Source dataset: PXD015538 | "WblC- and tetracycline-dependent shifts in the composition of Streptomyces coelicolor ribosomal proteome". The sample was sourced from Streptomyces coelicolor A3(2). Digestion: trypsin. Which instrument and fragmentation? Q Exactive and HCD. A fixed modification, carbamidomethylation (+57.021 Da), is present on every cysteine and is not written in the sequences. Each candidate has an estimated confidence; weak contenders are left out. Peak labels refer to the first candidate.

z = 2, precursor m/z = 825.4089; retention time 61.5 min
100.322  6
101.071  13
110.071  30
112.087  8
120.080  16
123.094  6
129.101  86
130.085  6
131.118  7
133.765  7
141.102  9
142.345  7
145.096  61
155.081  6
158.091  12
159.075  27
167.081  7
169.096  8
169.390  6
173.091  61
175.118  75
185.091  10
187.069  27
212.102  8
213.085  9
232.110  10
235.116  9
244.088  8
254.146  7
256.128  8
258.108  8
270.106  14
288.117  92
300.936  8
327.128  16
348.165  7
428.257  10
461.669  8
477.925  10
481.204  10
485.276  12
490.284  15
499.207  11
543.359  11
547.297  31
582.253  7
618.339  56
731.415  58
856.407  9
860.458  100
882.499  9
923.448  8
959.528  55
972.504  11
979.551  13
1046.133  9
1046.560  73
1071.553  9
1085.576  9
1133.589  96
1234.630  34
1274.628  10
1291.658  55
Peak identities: 175.118 y1 +R, 547.297 y4 +CVL, 618.339 y5 +A, 731.415 y6 +L, 860.458 y7 +E, 959.528 y8 +V, 1046.560 y9 +S, 1133.589 y10 +S, 1234.630 y11 +T, 1291.658 y12 +G, 173.091 b2 +TA, 288.117 b3 +D, 158.091 y1-NH3, 1274.628 y12-NH3, 155.081 b2-H2O, 270.106 b3-H2O, 499.207 b6-H2O, 145.096 a2, 159.075 GT internal, 187.069 AD internal, 258.108 ADA internal, 112.087 imm. R-NH3
Match: TADAGTSSVELACVLR
Reliability: 99%
Calculated monoisotopic mass: 1648.8090 Da | Matched intensity: 67% | Measured neutral mass: 1648.803 Da